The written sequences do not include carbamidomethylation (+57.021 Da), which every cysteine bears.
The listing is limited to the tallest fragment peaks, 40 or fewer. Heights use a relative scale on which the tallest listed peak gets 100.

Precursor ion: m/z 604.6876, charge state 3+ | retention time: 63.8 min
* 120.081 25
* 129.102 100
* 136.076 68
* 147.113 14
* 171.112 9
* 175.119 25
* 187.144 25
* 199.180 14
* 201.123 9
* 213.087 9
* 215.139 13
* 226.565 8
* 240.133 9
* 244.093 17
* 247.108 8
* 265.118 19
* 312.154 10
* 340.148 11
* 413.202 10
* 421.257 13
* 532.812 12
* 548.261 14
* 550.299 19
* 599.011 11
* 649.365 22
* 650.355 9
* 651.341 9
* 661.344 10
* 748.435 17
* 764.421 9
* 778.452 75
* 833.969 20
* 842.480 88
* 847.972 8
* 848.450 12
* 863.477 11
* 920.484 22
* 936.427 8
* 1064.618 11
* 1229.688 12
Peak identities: 842.480 [y15²⁺]; 778.452 [y14²⁺]; 175.119 [y1]; 120.081 [b2-H2O²⁺]; 920.484 [y8]; 649.365 [y5]; 833.969 [y15-NH3²⁺]; 550.299 [y4]; 748.435 [y6]; 421.257 [y3]; 1229.688 [y11]; 532.812 [b10²⁺]; 599.011 [p-NH3³⁺]; 1064.618 [b10]; 240.133 [b2-NH3]; 171.112 [internal-GI]
Sequence: KQGIRPIVGDVVEFVR
Certainty: 99%
Mods: none
Formula: C82H138N24O22
Matched intensity: 48%
Bond coverage: 9 of 15
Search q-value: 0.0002
Protein match: Small ribosomal subunit biogenesis GTPase RsgA (rsgA, H9UEP7)
Location: 39-54
Taxon: Fervidobacterium pennivorans
Residues the ladder does not order: G3-R5, P6-V8, G9-D10, F14-V15

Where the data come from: Species of origin: Fervidobacterium pennivorans DSM 9078. Sample details: strain: DSM 9078; genome: CP003260. The protein sample was treated with trypsin for digestion. The instrument was Orbitrap Exploris 480.